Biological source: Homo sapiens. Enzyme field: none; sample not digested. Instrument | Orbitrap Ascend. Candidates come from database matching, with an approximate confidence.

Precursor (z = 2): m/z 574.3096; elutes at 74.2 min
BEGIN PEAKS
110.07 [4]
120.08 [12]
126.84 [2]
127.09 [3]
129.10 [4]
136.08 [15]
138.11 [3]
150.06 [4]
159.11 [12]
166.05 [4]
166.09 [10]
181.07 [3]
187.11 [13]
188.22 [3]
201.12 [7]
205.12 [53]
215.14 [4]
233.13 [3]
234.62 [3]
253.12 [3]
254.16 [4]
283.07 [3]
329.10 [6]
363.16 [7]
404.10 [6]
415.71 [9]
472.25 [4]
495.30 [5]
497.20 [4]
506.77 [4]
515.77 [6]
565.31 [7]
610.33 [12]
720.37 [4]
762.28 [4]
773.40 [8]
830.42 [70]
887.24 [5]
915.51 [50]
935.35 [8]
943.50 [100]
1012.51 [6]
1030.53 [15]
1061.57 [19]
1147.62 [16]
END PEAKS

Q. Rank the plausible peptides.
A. RPLQDYGISV (secure)

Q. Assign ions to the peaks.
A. 136.08 imm Y, 187.11 y2-H2O, 201.12 IS internal, 205.12 y2, 254.16 b2, 415.71 b7^2, 472.25 b8^2, 495.30 b4, 506.77 b9-H2O^2, 515.77 b9^2, 565.31 p-H2O^2, 610.33 b5, 773.40 b6, 830.42 b7, 915.51 a8, 943.50 b8, 1012.51 b9-H2O, 1030.53 b9

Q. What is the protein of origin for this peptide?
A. Thioredoxin domain-containing protein 16 (TXNDC16, Q9P2K2), residues 70 to 79.